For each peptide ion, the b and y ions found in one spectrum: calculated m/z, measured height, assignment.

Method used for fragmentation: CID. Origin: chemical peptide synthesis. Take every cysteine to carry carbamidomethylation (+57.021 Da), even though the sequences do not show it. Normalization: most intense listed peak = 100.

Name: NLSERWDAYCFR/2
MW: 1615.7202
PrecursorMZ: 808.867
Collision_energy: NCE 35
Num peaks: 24
322.19 4 y2
393.70 2 b6^2
444.21 3 b4
451.21 5 b7^2
482.22 10 y3
509.22 1 y7^2
568.26 11 b9^2
587.27 23 y8^2
600.31 8 b5
645.28 9 y4
648.28 2 b10^2
651.79 2 y9^2
695.30 10 y10^2
716.32 100 y5
721.81 1 b11^2
751.85 6 y11^2
786.39 11 b6
831.35 9 y6
901.42 96 b7
972.45 13 b8
1017.42 22 y7
1135.52 9 b9
1295.55 5 b10
1442.62 7 b11

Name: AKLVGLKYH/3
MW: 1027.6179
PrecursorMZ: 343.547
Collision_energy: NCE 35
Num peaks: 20
156.08 8 y1
157.12 3 b3^2
200.14 9 b2
224.12 2 y3^2
280.66 4 y4^2
309.17 16 y5^2
313.22 4 b3
319.14 10 y2
355.75 1 b7^2
358.71 16 y6^2
412.29 2 b4
415.25 100 y7^2
437.28 3 b8^2
447.24 16 y3
469.31 7 b5
479.30 29 y8^2
560.32 3 y4
582.40 2 b6
617.34 39 y5
716.41 3 y6

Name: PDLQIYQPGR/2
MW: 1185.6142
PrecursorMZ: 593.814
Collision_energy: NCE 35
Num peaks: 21
175.12 3 y1
213.09 17 b2
232.14 2 y2
310.66 3 y5^2
326.17 16 b3
329.19 68 y3
431.23 2 y7^2
454.23 40 b4
457.25 34 y4
487.77 8 y8^2
545.29 3 y9^2
567.31 47 b5
620.32 100 y5
730.38 26 b6
733.40 62 y6
858.44 46 b7
861.46 36 y7
955.49 2 b8
974.54 19 y8
1012.51 6 b9
1089.57 4 y9

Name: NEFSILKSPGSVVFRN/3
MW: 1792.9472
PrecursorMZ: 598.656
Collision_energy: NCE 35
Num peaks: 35
244.09 14 b2
268.15 3 y4^2
289.16 2 y2
317.69 2 y5^2
391.16 19 b3
436.23 33 y3
438.24 24 y8^2
460.25 5 b8^2
478.19 6 b4
481.76 13 y9^2
508.77 1 b9^2
535.30 51 y4
537.28 4 b10^2
545.80 32 y10^2
580.80 10 b11^2
602.35 1 y11^2
630.34 16 b12^2
634.37 8 y5
658.89 17 y12^2
679.87 12 b13^2
702.40 51 y13^2
704.36 9 b6
721.40 4 y6
753.40 3 b14^2
775.94 100 y14^2
778.42 6 y7
831.45 15 b15^2
832.46 6 b7
840.46 2 y15^2
875.47 9 y8
919.49 11 b8
962.51 7 y9
1073.56 1 b10
1160.59 2 b11
1259.66 1 b12

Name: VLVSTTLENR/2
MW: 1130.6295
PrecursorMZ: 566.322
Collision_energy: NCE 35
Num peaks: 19
175.12 2 y1
213.16 42 b2
289.16 10 y2
312.23 22 b3
399.26 9 b4
418.20 30 y3
460.25 27 y8^2
500.31 8 b5
516.79 4 y9^2
531.29 27 y4
601.36 7 b6
632.34 34 y5
714.44 11 b7
733.38 27 y6
820.42 91 y7
843.48 5 b8
919.48 100 y8
957.53 2 b9
1032.57 2 y9

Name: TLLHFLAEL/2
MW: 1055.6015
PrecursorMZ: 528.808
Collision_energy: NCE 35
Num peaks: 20
215.14 8 b2
233.14 2 b4^2
261.14 11 y2
328.22 5 b3
332.18 10 y3
363.22 3 b6^2
365.20 2 y6^2
398.74 41 b7^2
421.74 7 y7^2
445.27 7 y4
463.26 100 b8^2
465.28 3 b4
478.28 8 y8^2
592.33 2 y5
612.35 2 b5
725.43 30 b6
729.39 11 y6
796.47 37 b7
842.48 15 y7
925.51 44 b8

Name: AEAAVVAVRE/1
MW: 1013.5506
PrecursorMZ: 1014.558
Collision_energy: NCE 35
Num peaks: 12
343.16 2 b4
403.23 1 y3
442.23 8 b5
474.27 2 y4
541.30 8 b6
573.34 2 y5
612.34 14 b7
672.40 2 y6
711.40 5 b8
743.44 4 y7
814.48 100 y8
867.50 31 b9

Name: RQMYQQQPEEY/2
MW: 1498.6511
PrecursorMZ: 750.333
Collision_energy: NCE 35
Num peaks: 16
311.12 2 y2
416.21 3 b3
482.23 2 b7^2
530.75 1 b8^2
537.22 77 y4
579.27 8 b4
595.27 4 b9^2
659.80 70 b10^2
665.28 9 y5
707.33 9 b5
793.34 5 y6
835.39 14 b6
921.39 5 y7
963.45 100 b7
1084.46 2 y8
1189.54 9 b9

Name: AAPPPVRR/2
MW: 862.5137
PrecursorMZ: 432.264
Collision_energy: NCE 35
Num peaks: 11
175.12 4 y1
240.13 1 b3
264.17 2 y4^2
312.70 8 y5^2
331.22 2 y2
361.23 100 y6^2
396.75 7 y7^2
527.34 5 y4
533.31 6 b6
624.39 7 y5
689.41 2 b7

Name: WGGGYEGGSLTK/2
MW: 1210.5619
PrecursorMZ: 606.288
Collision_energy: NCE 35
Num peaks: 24
244.11 13 b2
248.16 14 y2
301.13 8 b3
346.18 1 y7^2
358.15 8 b4
361.24 7 y3
427.72 2 y8^2
448.28 9 y4
484.74 2 y10^2
505.30 16 y5
513.25 2 y11^2
521.21 21 b5
562.32 100 y6
650.26 13 b6
691.36 65 y7
707.28 2 b7
764.30 1 b8
851.33 1 b9
854.43 24 y8
911.45 22 y9
964.42 4 b10
968.47 61 y10
1025.49 42 y11
1065.46 7 b11

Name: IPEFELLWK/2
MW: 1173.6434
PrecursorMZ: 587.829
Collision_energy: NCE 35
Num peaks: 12
211.14 1 b2
333.19 3 y2
446.28 2 y3
531.29 100 y8^2
559.36 2 y4
688.40 2 y5
729.38 2 b6
835.47 7 y6
842.47 2 b7
964.51 10 y7
1028.55 1 b8
1061.57 9 y8